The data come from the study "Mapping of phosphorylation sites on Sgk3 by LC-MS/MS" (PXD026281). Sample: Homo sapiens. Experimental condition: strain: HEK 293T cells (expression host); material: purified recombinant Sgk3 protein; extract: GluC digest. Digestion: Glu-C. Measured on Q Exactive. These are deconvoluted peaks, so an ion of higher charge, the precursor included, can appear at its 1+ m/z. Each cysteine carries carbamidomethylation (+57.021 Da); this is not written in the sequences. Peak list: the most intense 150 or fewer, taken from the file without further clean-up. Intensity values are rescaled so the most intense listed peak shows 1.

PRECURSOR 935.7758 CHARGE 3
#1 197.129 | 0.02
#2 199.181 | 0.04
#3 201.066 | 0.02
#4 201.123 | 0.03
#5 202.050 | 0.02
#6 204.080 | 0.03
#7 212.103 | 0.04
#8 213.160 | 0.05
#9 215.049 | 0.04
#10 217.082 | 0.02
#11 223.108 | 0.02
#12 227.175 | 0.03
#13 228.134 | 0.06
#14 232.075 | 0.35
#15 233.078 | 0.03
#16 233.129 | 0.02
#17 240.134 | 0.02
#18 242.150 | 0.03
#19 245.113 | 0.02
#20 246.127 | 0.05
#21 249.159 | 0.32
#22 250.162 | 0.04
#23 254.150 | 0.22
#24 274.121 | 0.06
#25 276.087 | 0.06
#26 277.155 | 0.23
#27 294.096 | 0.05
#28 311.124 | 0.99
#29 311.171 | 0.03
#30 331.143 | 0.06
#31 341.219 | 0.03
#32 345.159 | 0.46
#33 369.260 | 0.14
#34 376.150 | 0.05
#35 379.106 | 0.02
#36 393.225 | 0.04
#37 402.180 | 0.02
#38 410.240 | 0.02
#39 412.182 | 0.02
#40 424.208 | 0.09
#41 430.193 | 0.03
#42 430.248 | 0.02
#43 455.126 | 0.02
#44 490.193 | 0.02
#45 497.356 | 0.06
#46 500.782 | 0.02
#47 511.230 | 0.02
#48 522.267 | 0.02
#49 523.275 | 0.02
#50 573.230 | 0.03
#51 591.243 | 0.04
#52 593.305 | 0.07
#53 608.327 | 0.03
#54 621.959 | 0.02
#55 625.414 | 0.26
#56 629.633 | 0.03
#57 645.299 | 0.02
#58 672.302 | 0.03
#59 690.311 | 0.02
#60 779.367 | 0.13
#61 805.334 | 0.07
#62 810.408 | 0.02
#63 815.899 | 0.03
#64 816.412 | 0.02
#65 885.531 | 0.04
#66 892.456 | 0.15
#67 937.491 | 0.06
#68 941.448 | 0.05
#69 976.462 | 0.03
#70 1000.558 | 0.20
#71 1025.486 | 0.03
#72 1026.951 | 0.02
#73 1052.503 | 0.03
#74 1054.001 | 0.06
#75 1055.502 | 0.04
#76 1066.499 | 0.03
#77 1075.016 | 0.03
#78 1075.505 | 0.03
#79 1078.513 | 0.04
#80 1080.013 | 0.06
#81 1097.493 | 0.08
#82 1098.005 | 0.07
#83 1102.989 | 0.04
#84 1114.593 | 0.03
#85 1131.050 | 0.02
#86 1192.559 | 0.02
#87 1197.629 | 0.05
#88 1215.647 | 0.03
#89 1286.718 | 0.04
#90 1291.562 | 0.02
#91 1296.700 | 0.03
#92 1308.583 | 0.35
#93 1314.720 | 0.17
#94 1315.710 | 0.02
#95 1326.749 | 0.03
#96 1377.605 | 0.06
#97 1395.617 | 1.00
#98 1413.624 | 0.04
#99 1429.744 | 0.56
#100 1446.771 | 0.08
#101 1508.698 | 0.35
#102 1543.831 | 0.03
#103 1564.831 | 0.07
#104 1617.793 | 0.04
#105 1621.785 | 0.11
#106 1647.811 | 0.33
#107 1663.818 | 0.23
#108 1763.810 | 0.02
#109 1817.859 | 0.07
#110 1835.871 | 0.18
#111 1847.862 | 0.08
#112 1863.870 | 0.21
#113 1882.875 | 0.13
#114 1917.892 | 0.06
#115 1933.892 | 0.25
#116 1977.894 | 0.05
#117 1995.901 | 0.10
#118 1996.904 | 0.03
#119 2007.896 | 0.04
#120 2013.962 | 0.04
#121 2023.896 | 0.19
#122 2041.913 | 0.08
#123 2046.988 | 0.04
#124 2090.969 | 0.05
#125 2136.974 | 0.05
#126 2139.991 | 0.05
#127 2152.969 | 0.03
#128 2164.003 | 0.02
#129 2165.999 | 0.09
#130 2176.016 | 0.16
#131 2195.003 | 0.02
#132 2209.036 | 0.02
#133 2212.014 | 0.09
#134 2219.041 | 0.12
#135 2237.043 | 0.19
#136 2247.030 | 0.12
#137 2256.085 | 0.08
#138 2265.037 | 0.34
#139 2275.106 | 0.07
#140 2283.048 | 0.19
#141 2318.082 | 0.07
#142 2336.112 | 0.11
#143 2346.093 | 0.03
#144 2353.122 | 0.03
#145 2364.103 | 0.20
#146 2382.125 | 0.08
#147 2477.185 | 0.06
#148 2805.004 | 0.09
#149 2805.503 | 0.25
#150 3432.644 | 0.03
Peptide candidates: {"VIRKQPYDNT[+79.9663]VDWWCLGAVLYE": "very strong"}
PTMs: phosphorylation on T10
Error: +0.8 ppm
Intensity explained: 29%
Bond coverage: 13 of 21
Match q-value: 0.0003
Order taken from the database: V1-I2, P6-Y7, T10-W14, L16-G17, Y21-E22
Peak assignments: 311.124 y2 | 424.208 y3 | 523.275 y4 | 213.160 b2 | 369.260 b3 | 497.356 b4 | 625.414 b5 | 885.531 b7 | 1000.558 b8 | 500.782 b8(2+) | 1114.593 b9 | 941.448 b14(2+) | 2041.913 b15 | 2212.014 b17 | 2283.048 b18 | 2382.125 b19 | 1197.629 b10-H3PO4 | 1296.700 b11-H3PO4 | 1863.870 b14-H2O | 892.456 b14-H3PO4(2+) | 2023.896 b15-H2O | 2136.974 b16-H2O | 1097.493 b17-H2O(2+) | 2265.037 b18-H2O | 2364.103 b19-H2O | 2477.185 b20-H2O | 228.134 internal GAV | 242.150 internal LGA | 331.143 internal CLG | 341.219 internal LGAV | 376.150 internal PYD | 402.180 internal CLGA | 490.193 internal PYDN